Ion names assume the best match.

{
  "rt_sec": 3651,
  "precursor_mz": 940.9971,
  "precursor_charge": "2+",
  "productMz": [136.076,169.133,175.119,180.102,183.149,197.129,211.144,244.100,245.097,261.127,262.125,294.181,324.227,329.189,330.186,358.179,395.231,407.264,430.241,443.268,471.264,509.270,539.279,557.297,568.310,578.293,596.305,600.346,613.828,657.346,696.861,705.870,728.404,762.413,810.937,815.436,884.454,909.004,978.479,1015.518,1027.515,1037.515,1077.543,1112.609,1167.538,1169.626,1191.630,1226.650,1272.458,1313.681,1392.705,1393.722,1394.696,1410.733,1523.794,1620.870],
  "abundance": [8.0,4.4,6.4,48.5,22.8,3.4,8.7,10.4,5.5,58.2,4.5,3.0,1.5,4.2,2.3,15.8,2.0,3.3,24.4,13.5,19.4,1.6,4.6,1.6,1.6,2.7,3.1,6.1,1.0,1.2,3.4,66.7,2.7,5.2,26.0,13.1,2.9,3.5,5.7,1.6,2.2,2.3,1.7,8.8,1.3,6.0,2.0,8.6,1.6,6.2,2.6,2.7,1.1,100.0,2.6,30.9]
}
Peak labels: 175.12 = y_1 +R | 430.24 = y_4 +PAS | 600.35 = y_6 +GL | 728.40 = y_7 +Q | 815.44 = y_8 +S | 1112.61 = y_11 +PSI | 1169.63 = y_12 +G | 1226.65 = y_13 +G | 613.83 = y_13++ | 1313.68 = y_14 +S | 657.35 = y_14++ | 1410.73 = y_15 +P | 705.87 = y_15++ | 762.41 = y_16++ +L | 1620.87 = y_17 +P | 810.94 = y_17++ | 884.45 = y_18++ +M(ox) | 261.13 = b_2 +IM(ox) | 358.18 = b_3 +P | 471.26 = b_4 +L | 568.31 = b_5 +P | 696.86 = y_15-H2O++ | 197.13 = b_2-CH4SO | 294.18 = b_3-CH4SO | 407.26 = b_4-CH4SO | 330.19 = a_3 | 443.27 = a_4 | 909.00 = parent-CH4SO++ | 183.15 = int. PL-CO | 211.14 = int. PL | 245.10 = int. M(ox)P | 395.23 = int. PLPS | 509.27 = int. PLPSGG
Candidates, best first:
- IM(ox)PLPSGGPSISQGLPASR, probability 0.99
Modifications: oxidation on M2
Chemical formula: C81H137N23O26S
Error: -1.6 ppm
Explained intensity: 80%
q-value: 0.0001
Species: Mus musculus
Residues the ladder does not order: P9-I11, G14-L15, P16-S18

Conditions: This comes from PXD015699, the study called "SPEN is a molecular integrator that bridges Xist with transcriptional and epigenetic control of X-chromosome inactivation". The material is from Mus musculus. The sample: material: nuclear extract; extract: GFP-trap immunoprecipitate. Digested with trypsin. For these measurements the instrument was Q Exactive HF-X and fragmentation was done by HCD.